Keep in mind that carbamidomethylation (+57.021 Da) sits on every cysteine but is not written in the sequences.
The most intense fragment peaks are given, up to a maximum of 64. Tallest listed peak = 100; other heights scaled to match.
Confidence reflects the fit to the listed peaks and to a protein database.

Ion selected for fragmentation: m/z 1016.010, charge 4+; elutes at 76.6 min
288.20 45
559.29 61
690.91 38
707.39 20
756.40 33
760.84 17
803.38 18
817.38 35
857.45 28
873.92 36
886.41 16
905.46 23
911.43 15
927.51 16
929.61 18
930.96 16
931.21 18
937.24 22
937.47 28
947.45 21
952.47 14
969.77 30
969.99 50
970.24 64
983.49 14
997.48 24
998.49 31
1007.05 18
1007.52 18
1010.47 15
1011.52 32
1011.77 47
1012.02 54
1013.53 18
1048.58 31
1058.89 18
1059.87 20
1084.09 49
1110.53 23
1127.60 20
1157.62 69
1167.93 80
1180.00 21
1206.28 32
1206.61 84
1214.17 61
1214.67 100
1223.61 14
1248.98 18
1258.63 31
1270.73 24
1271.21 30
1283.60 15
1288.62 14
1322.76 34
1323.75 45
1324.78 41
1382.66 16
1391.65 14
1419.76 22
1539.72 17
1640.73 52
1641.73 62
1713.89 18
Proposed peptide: AIMKDPDDHTVCHLLFANQTEKDILLRPELEELR with an M+1 precursor 0.90
PTMs: only the fixed ones
Backbone bonds with an ion: 12 of 33
Species: Homo sapiens
Observed mass: 4060.011 Da (M+1 peak)
Ions assigned: 288.20 -> y2, 559.29 -> b5, 690.91 -> y11 2+, 760.84 -> b13 2+, 817.38 -> b14 2+, 873.92 -> b15 2+, 886.41 -> b8, 927.51 -> y15 2+, 947.45 -> b16 2+, 1011.52 -> precursor-NH3 4+, 1011.77 -> precursor-NH3 4+ M+1, 1012.02 -> precursor-NH3 4+ M+2, 1048.58 -> y17 2+, 1058.89 -> y26 3+, 1084.09 -> y18 2+, 1157.62 -> y19 2+, 1167.93 -> y29 3+, 1206.28 -> y30 3+, 1206.61 -> y30 3+ M+1, 1214.17 -> y20 2+, 1214.67 -> y20 2+ M+1, 1248.98 -> y31 3+, 1270.73 -> y21 2+

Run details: Material from Homo sapiens was analysed. Conditions of this sample: material: lung tissue; clinical group: lung adenocarcinoma tumor; method: nanoLC-MS/MS, Q Exactive Plus, data-dependent, label-free. Digestion: trypsin. Fragmentation mode: HCD.